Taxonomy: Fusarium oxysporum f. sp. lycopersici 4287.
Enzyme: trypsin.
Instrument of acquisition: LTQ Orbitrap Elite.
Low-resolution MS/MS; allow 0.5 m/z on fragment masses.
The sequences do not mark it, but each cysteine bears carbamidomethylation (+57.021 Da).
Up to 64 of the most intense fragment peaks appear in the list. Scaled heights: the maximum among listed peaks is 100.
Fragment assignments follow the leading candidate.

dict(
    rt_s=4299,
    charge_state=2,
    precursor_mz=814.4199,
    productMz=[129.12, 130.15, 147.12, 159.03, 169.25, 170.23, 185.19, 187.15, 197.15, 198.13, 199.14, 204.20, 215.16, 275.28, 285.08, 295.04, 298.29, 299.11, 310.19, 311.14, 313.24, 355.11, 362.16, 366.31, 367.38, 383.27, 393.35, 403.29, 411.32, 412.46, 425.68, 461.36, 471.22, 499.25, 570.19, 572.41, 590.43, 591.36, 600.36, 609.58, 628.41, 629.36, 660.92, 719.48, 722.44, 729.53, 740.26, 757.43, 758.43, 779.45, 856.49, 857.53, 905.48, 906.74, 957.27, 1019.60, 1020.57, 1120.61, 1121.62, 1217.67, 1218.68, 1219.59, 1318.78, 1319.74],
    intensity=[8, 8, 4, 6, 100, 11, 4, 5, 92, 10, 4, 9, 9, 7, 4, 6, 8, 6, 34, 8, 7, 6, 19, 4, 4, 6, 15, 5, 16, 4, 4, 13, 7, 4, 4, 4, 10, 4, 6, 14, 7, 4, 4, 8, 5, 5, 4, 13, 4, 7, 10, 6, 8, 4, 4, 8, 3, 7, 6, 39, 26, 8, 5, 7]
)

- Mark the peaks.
  147.12 (y(1) +K); 204.20 (y(2) +G); 275.28 (y(3) +A); 362.16 (y(4) +S); 461.36 (y(5) +V); 590.43 (y(6) +E); 719.48 (y(7) +E); 905.48 (y(8) +W); 1019.60 (y(9) +N); 1120.61 (y(10) +T); 1217.67 (y(11) +P); 1318.78 (y(12) +T); 197.15 (b(2) +PV); 310.19 (b(3) +L); 411.32 (b(4) +T); 129.12 (y(1)-H2O); 130.15 (y(1)-NH3); 187.15 (y(2)-NH3); 572.41 (y(6)-H2O); 393.35 (b(4)-H2O); 169.25 (a(2)); 383.27 (a(4)); 609.58 (y(11)++ or b(6)); 159.03 (W immonium); 412.46 (b(4) isotope); 1218.68 (y(11) isotope)

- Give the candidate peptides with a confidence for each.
  PVLTPTNWEEVSAGK, 99%